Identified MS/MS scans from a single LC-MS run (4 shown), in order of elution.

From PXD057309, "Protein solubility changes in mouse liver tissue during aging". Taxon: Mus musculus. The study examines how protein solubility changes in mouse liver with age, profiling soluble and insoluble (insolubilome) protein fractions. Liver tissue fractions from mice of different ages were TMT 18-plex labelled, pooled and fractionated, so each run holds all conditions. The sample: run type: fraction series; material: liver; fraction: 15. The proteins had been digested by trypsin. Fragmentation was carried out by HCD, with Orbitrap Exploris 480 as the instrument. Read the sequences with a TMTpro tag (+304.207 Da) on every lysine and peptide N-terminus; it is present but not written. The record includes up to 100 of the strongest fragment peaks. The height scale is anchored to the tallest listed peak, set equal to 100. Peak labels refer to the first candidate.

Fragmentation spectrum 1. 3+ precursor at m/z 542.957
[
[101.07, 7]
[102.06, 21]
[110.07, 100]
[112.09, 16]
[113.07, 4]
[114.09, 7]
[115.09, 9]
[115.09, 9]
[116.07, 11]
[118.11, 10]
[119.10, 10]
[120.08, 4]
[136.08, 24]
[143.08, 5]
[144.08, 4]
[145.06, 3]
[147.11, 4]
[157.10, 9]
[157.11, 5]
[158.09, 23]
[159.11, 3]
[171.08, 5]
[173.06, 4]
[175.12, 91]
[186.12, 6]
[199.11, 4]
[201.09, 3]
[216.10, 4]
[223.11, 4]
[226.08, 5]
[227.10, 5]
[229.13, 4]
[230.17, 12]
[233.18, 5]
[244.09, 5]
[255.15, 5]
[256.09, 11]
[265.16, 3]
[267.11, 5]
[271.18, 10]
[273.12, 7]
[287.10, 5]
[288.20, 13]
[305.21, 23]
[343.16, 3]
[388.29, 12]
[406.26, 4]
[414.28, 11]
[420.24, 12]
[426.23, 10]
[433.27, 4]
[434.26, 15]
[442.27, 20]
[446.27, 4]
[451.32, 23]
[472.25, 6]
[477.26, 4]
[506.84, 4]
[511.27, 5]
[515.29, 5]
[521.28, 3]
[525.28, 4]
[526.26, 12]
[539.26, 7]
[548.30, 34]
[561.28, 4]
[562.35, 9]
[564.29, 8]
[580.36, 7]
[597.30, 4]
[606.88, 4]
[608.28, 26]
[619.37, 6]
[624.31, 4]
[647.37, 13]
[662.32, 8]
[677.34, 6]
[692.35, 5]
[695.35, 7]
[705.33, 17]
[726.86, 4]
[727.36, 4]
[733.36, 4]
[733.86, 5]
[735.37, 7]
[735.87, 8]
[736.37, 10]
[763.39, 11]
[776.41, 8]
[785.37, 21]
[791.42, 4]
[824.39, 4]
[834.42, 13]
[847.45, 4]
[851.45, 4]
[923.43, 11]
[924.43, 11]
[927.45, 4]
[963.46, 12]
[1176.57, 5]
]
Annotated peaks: {"101.07": "imm Q", "102.06": "imm E", "112.09": "imm R-NH3", "136.08": "imm Y", "157.11": "y1-H2O", "158.09": "y1-NH3", "175.12": "y1", "305.21": "tag ion", "343.16": "internal NVE", "406.26": "a1", "426.23": "y7++", "434.26": "b1", "477.26": "y3-NH3", "548.30": "b2", "564.29": "y4-NH3", "597.30": "y10++", "619.37": "a3", "647.37": "b3", "692.35": "y5-NH3", "763.39": "y6-NH3", "776.41": "b4", "834.42": "y7-NH3", "847.45": "b5", "851.45": "y7", "963.46": "y8-NH3", "1176.57": "y10-NH3"}
Best match: ENVEAAQSYRR
How sure: fairly confident, 85%
Also possible: none
Matched intensity: 37%

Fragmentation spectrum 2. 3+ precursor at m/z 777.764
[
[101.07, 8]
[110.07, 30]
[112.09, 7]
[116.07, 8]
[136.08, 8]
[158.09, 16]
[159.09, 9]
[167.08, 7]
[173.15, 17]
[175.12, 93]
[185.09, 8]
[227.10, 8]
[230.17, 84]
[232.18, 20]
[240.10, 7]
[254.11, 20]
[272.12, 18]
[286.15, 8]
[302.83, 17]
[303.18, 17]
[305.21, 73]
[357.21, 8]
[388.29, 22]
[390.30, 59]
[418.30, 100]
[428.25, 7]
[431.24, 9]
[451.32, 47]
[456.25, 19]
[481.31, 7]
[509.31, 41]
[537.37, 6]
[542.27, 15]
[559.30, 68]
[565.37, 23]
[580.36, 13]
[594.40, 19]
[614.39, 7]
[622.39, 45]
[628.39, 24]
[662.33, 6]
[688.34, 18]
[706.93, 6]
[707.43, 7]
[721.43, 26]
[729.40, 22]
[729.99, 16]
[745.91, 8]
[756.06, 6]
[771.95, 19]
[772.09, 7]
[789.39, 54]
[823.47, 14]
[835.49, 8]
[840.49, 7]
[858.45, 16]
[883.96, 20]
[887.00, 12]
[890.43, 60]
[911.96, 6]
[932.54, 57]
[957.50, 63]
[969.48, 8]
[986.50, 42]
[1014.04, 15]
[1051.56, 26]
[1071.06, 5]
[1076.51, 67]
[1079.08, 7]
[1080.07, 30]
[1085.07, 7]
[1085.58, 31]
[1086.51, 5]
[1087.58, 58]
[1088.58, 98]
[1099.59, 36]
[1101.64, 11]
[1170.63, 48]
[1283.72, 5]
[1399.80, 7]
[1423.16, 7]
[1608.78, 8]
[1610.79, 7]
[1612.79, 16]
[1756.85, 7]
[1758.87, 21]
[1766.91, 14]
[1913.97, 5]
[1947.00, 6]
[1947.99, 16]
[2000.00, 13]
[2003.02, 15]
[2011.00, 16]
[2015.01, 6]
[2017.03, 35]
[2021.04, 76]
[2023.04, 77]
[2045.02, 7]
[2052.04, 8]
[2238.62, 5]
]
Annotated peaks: {"101.07": "imm Q", "112.09": "imm R-NH3", "158.09": "y1-NH3", "159.09": "imm W", "175.12": "y1", "286.15": "y2-NH3", "303.18": "y2", "305.21": "tag ion", "390.30": "a1", "418.30": "b1", "431.24": "y3", "537.37": "a2", "542.27": "y4-NH3", "559.30": "y4", "565.37": "b2", "594.40": "a3", "622.39": "b3", "628.39": "b6++", "688.34": "y5", "721.43": "b7++", "745.91": "y9-H2O++", "771.95": "b8++", "772.09": "precursor-NH3+++", "789.39": "y6", "823.47": "b5", "883.96": "y12++", "887.00": "b10++", "890.43": "y7", "957.50": "y13++", "1076.51": "y8", "1079.08": "b13++", "1766.91": "y12", "1913.97": "y13"}
Best match: IFGSNKWTTEQQQR
How sure: confident, 99%
Also possible: none
Matched intensity: 42%

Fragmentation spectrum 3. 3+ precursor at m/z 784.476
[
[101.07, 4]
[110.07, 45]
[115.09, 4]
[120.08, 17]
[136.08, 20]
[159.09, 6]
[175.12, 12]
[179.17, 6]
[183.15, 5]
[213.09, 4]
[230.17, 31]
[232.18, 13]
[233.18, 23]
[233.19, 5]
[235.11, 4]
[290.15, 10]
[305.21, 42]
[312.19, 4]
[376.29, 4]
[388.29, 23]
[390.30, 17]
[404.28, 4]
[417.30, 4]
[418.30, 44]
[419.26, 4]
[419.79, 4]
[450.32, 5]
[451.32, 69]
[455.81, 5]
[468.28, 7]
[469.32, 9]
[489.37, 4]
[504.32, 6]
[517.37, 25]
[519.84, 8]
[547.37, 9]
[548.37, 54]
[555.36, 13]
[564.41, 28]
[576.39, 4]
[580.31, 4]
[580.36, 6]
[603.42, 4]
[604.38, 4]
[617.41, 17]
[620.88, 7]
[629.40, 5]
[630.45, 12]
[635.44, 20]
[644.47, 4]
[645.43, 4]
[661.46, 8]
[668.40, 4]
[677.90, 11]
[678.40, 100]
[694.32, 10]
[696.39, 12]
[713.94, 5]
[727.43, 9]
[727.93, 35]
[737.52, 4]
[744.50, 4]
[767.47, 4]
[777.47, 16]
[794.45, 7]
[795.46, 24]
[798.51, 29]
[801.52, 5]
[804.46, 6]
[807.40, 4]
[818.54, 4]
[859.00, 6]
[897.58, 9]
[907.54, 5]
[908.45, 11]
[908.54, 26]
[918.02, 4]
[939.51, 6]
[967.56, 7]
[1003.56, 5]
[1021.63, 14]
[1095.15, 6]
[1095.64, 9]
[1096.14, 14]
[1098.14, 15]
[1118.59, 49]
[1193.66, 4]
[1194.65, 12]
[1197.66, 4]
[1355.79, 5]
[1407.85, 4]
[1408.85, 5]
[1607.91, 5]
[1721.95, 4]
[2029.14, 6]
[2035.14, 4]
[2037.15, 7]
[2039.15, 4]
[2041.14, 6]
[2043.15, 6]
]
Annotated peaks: {"136.08": "imm Y", "305.21": "tag ion", "419.79": "b2++", "451.32": "y1", "469.32": "b3++", "519.84": "b4++", "555.36": "b5++", "564.41": "y2", "620.88": "b6++", "635.44": "y3", "678.40": "b7++", "727.93": "b8++", "737.52": "b1", "777.47": "b9++", "798.51": "y4", "859.00": "b10++", "897.58": "y5", "1355.79": "b7"}
Best match: KTVTAMDVVYALK
How sure: fairly confident, 90%
Also possible: none
Matched intensity: 34%

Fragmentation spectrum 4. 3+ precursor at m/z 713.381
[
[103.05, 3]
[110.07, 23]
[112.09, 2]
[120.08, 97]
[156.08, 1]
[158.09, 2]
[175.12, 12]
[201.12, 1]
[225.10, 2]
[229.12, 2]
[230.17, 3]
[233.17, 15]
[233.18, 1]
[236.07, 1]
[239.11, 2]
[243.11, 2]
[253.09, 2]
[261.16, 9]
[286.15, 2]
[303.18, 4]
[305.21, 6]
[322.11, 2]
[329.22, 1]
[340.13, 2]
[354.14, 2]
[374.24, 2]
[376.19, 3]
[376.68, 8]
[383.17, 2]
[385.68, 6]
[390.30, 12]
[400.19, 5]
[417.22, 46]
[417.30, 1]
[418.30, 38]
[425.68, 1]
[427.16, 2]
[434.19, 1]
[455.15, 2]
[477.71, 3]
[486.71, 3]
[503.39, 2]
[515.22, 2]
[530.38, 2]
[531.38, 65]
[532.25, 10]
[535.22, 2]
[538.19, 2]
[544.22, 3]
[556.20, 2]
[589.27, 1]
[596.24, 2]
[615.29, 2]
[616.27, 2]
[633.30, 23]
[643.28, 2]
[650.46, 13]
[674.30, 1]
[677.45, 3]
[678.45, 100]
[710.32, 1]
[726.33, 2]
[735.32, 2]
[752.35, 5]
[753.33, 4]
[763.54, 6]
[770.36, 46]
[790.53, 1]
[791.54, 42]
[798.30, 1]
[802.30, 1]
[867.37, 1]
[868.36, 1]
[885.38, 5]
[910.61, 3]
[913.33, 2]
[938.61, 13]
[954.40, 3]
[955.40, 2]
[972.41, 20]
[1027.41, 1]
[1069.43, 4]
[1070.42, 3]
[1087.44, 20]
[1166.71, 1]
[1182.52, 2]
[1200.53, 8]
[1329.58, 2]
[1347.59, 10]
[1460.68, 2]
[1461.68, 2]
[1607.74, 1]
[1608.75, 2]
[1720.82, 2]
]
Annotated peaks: {"110.07": "imm H", "112.09": "imm R-NH3", "120.08": "imm F", "158.09": "y1-NH3", "175.12": "y1", "201.12": "internal ID-CO", "225.10": "internal DH-CO", "229.12": "internal ID", "233.17": "internal LF-CO", "239.11": "internal HT", "243.11": "internal NQ", "253.09": "internal DH", "261.16": "internal LF", "286.15": "y2-NH3", "303.18": "y2", "305.21": "tag ion", "322.11": "internal SDH-H2O", "340.13": "internal SDH", "354.14": "internal DHT", "374.24": "internal LFI", "376.19": "internal FID", "376.68": "y6-H2O++", "385.68": "y6++", "390.30": "a1", "400.19": "y3-NH3", "417.22": "y3", "418.30": "b1", "434.19": "y7-H2O++", "455.15": "internal DSDH", "477.71": "y8-H2O++", "486.71": "y8++", "503.39": "a2", "515.22": "y4-NH3", "531.38": "b2", "532.25": "y4", "535.22": "y9-H2O++", "544.22": "y9++", "615.29": "y5-H2O", "616.27": "y5-NH3", "633.30": "y5", "650.46": "a3", "674.30": "y11++", "678.45": "b3", "752.35": "y6-H2O", "753.33": "y6-NH3", "763.54": "a4", "770.36": "y6", "791.54": "b4", "867.37": "y7-H2O", "868.36": "y7-NH3", "885.38": "y7", "910.61": "a5", "938.61": "b5", "954.40": "y8-H2O", "955.40": "y8-NH3", "972.41": "y8", "1069.43": "y9-H2O", "1070.42": "y9-NH3", "1087.44": "y9", "1166.71": "b7", "1182.52": "y10-H2O", "1200.53": "y10", "1329.58": "y11-H2O", "1347.59": "y11", "1460.68": "y12", "1461.68": "y12 isotope", "1607.74": "y13", "1608.75": "y13 isotope", "1720.82": "y14"}
Best match: ILFIFIDSDHTDNQR
How sure: confident, 99%
Also possible: none
Matched intensity: 95%